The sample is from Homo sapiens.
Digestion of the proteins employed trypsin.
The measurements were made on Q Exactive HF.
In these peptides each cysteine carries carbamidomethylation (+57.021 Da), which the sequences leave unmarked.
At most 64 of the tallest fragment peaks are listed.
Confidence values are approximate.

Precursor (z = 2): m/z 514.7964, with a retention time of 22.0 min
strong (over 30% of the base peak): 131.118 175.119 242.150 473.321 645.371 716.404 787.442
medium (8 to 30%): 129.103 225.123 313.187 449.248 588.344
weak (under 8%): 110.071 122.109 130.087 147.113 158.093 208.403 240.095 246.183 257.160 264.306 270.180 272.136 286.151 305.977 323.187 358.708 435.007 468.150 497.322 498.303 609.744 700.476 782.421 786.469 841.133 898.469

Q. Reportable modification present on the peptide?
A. Yes. Modification list: deamidation on N6.

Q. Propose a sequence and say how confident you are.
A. LQAAGN[Deamidated]AVKR [almost certain, 99%]

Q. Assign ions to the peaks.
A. y1-NH3 158.093 | y1 175.119 | b2-NH3 225.123 | b2 242.150 | b3 313.187 | y6(2+) 323.187 | y7(2+) 358.708 | y4 473.321 | y5 588.344 | y6 645.371 | y7 716.404 | y8 787.442 | y9-NH3 898.469

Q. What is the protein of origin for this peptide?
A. Talin-1 (TLN1, Q9Y490), residues 2456 to 2465 (not unique: other genes encoding it, 1).

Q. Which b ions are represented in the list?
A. b2 and b3.

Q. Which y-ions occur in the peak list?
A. y1, y4, y5, y6, y7 and y8.